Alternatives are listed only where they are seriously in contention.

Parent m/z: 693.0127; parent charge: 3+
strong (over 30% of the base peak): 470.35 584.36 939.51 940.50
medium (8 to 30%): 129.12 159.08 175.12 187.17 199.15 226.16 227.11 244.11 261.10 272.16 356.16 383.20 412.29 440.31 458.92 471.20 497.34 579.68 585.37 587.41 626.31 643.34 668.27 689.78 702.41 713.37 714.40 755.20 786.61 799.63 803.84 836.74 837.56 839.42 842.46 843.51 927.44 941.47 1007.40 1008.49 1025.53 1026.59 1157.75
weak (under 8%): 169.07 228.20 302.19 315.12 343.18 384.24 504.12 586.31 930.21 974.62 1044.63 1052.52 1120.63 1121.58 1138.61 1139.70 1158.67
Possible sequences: {"SVGVGNEPVGELPEESPQPR": "confident, 99%"}
Mods: none | Calculated mass: 2076.0124 Da | Error: +1.9 ppm | Bonds covered: 12 of 19 | Measured neutral mass: 2076.016 Da | Stretches of unproven order: S1-V2, G5-E7, P8-E11, P17-Q18
Identified fragments:
y8 939.51
y8^2 470.35
y8 13C 940.50
y5 584.36
y7 842.46
y6 713.37
b11 1025.53
b2 187.17
a2 159.08
y4 497.34
y7 13C 843.51
b7 643.34
b3 244.11
y6 13C 714.40
b11 13C 1026.59
y3-NH3 or b5-NH3 383.20
y5 13C 585.37
b7-NH3 626.31
b3-H2O 226.16
y2 272.16
y1 175.12
b12 1138.61
b2-H2O 169.07
y9 1052.52
b4 343.18
b12 13C 1139.70
b12-NH3 1121.58
b12-H2O 1120.63

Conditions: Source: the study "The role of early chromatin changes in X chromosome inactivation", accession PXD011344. Taxonomy: Mus musculus. Sample details: strain: TX1072 female embryonic stem cell line or derived clone; material: embryonic stem cell nuclear extract; extract: anti-FLAG immunoprecipitation, on-bead digest. The digestion used trypsin. Spectra were recorded on Orbitrap Fusion using HCD fragmentation. Fragment m/z values are accurate only to about 0.5.